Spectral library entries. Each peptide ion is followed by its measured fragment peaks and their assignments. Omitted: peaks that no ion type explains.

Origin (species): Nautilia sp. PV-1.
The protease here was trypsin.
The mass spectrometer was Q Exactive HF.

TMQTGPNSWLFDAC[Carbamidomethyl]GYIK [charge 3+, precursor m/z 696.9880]
120.08	72 immonium F
129.10	32 y1-H2O+
130.09	12 y1-NH3+
136.08	37 immonium Y
147.11	15 y1+
159.09	100 immonium W
205.10	39 a2+
233.09	10 b2+
480.28	14 y4+
640.31	13 y5+
711.35	33 y6+
799.34	12 b8-H2O+
817.35	13 b8+
826.38	67 y7+
973.44	100 y8+
1086.53	38 y9+
Posterior probability: 99%

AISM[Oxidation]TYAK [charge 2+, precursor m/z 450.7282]
129.10	17 y1-H2O+
130.09	9 y1-NH3+
136.08	11 immonium Y
147.11	17 y1+
157.13	100 a2+
185.13	15 b2+
200.14	3 y2-H2O+
201.12	26 y2-NH3+
218.15	10 y2+
318.11	8 SM[Oxidation]T-H2O internal
336.12	5 SM[Oxidation]T internal
336.15	2 TYA internal
381.21	15 y3+
464.25	2 y4-H2O+
482.26	11 y4+
499.19	2 SM[Oxidation]TY internal
629.29	2 y5+
652.33	52 y6-CH4SO+
698.31	3 y6-H2O+
716.33	45 y6+
Posterior probability: 99%

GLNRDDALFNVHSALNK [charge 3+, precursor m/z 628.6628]
110.07	60 immonium H
120.08	93 immonium F
129.10	98 y1-H2O+
130.09	27 y1-NH3+
147.11	57 y1+
261.15	24 y2+
262.12	19 FN internal
335.19	19 y6++
409.22	20 HSAL internal
515.28	17 y9++
532.31	68 y5+
608.31	21 b11++
669.36	66 y6+
671.31	27 b6+
676.84	27 b12++
720.35	26 b13++
742.35	74 b7+
746.87	45 b14-H2O++
755.87	16 b14++
827.43	23 a8+
855.43	100 b8+
1002.50	29 b9+
1029.54	19 y9+
1116.54	61 b10+
1215.60	26 b11+
Posterior probability: 99%